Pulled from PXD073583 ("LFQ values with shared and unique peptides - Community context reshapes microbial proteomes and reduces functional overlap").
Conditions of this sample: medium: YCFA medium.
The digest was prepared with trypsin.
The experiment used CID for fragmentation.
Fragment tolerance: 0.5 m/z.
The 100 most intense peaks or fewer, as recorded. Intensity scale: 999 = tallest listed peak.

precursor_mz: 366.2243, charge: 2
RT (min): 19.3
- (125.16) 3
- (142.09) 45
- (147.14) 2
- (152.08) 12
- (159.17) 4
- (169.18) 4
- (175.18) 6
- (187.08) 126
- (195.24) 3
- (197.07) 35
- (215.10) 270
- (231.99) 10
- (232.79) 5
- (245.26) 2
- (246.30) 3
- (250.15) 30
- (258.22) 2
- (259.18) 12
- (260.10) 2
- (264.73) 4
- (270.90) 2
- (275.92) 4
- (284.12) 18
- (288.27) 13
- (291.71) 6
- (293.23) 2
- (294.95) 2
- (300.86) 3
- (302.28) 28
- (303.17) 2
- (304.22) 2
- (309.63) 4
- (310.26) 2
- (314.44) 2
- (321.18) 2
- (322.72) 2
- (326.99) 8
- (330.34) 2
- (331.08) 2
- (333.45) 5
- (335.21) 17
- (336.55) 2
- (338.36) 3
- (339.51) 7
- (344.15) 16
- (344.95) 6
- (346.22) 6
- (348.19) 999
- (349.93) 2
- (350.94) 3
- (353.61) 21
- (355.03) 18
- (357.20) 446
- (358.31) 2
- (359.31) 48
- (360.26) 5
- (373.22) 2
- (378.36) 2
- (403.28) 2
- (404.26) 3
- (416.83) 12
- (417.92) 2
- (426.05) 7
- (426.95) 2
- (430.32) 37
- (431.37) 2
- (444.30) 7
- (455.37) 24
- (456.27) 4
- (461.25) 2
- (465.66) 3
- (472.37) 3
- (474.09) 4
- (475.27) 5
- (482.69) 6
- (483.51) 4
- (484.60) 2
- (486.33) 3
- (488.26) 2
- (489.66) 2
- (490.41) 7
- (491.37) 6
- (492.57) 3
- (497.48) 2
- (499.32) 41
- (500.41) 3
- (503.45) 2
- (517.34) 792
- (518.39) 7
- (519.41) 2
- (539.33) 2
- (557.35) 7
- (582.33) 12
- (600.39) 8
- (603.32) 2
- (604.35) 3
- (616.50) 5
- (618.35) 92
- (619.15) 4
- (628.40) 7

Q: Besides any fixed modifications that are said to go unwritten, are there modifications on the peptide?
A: No, there is none to report.

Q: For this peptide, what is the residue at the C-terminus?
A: Arginine, written R.

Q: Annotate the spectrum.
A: y3 359.31; y4 430.32; y5 517.34; y6 618.35; b2 215.10; b3 302.28; y5-H2O 499.32; y5-H2O 2+ 250.15; b2-H2O 197.07; a2 187.08; precursor-H2O 2+ 357.20; y3 iso1 360.26; y4 iso1 431.37; y5-H2O iso1 500.41; y5 iso1 518.39

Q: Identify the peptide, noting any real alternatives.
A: ITSAALR - 0.99

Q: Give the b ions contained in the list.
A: b2 and b3.

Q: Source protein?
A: Inosine-5'-monophosphate dehydrogenase (guaB, A0A1M6F4A8, Butyrivibrio fibrisolvens), residues 458 to 464.

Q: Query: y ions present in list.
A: y3, y4, y5 and y6.